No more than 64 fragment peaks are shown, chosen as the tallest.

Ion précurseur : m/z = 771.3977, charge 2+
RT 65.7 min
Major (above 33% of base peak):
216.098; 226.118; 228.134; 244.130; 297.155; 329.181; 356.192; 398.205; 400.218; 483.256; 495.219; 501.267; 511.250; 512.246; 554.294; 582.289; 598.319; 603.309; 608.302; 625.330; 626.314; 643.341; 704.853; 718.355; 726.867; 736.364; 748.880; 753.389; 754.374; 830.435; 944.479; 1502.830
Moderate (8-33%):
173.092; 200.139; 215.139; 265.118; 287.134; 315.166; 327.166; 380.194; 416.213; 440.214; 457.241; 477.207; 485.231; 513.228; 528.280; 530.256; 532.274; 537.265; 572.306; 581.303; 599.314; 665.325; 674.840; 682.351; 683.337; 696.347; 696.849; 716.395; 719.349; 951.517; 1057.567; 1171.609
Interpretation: LEQNLNNLANAAEK (prob. 99%)
Chemical formula: C64H108N20O24; Error: -2.4 ppm; Bond coverage: 7 of 13; Protein match: Putative tetratricopeptide repeat domain protein (PBR_1916, D8DZ11); Residues: 37-50; Organism: Segatella baroniae; Precursor neutral mass: 1540.781 Da
Marked peaks:
m/z 944.479: y9
m/z 603.309: y6
m/z 329.181: y3-H2O
m/z 400.218: y4-H2O
m/z 598.319: b5
m/z 830.435: y8
m/z 532.274: y5
m/z 1171.609: y11
m/z 457.241: a4
m/z 581.303: b5-NH3
m/z 215.139: a2
m/z 1057.567: y10
m/z 485.231: b4
m/z 716.395: y7

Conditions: The analysed material came from Segatella baroniae B14. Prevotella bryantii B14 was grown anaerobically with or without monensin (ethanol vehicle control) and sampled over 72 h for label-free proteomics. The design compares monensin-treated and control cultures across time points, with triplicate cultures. Sample conditions: strain: B14; material: cells; medium: M2-B. Proteolytic enzyme: trypsin. For these measurements the instrument was Q Exactive HF and fragmentation was done by HCD.